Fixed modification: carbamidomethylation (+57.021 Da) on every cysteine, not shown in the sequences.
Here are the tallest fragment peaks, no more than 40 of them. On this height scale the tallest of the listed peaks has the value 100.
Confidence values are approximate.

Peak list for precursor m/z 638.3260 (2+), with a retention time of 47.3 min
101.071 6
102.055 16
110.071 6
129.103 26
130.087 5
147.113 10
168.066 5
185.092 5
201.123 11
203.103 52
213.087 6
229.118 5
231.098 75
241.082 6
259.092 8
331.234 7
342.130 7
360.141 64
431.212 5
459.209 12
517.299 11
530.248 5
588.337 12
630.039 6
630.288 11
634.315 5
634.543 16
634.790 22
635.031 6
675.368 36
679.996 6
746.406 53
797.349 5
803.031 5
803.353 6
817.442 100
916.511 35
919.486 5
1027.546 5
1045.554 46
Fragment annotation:
* 102.055 = imm(E)
* 129.103 = y1-H2O
* 130.087 = y1-NH3
* 147.113 = y1
* 201.123 = internal EV-CO
* 203.103 = a2
* 213.087 = b2-H2O
* 229.118 = internal EV
* 231.098 = b2
* 241.082 = internal EE-H2O
* 259.092 = internal EE
* 331.234 = y3
* 342.130 = b3-H2O
* 360.141 = b3
* 431.212 = a4
* 459.209 = b4
* 517.299 = y5
* 530.248 = b5
* 588.337 = y6
* 675.368 = y7
* 746.406 = y8
* 817.442 = y9
* 916.511 = y10
* 1027.546 = y11-H2O
* 1045.554 = y11
Hits:
1) TEEVAASAGEALK (99%)
Elemental formula: C53H90N14O22
Calculated mass: 1274.6354 Da
Explained intensity: 84%
Backbone bonds with an ion: 9 of 12

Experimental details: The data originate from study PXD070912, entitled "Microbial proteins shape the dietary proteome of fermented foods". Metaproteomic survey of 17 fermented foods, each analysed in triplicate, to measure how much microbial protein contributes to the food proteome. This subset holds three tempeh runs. Conditions of this sample: material: tempeh; extract: SDS lysate, S-Trap tryptic peptides. Peptides were generated by digestion with trypsin. MS2 spectra: HCD, acquired on Orbitrap Exploris 480.